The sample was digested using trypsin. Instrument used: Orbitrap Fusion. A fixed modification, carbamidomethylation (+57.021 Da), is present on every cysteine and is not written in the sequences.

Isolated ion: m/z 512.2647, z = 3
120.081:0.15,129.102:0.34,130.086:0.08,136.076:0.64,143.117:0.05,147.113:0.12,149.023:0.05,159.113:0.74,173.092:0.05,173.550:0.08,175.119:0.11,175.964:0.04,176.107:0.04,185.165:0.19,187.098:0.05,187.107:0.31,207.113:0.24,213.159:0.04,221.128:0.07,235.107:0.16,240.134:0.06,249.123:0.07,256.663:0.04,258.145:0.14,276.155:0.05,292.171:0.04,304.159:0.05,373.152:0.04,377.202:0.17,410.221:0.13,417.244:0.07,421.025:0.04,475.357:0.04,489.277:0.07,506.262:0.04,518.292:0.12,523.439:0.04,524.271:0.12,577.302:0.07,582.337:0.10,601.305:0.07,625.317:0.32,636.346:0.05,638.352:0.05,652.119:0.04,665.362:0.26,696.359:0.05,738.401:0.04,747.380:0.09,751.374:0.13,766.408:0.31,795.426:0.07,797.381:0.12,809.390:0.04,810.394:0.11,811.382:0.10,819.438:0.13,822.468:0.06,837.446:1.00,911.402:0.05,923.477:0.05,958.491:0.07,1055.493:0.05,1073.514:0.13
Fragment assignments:
147.113	y1 +K
276.155	y2 +E
377.202	y3 +T
524.271	y4 +F
625.317	y5 +T
738.401	y6 +L
795.426	y7 +G
958.491	y8 +Y
1073.514	y9 +D
601.305	y10^2 +K
235.107	b2 +YA
577.302	b5 +VKD
797.381	b7 +YG
506.262	b9^2 +LT
129.102	y1-H2O
130.086	y1-NH3
258.145	y2-H2O
304.159	y5-H2O^2
1055.493	y9-H2O
207.113	a2
120.081	immonium F
136.076	immonium Y
Candidate: YAVKDYGLTFTEK
Assignment confidence: 0.99
Next best: none
Precursor error: +0.5 ppm | Intensity explained: 38% | Bonds covered: 11 of 12 | Precursor neutral mass: 1533.772 Da | Residues whose order the peaks leave open: Y1-A2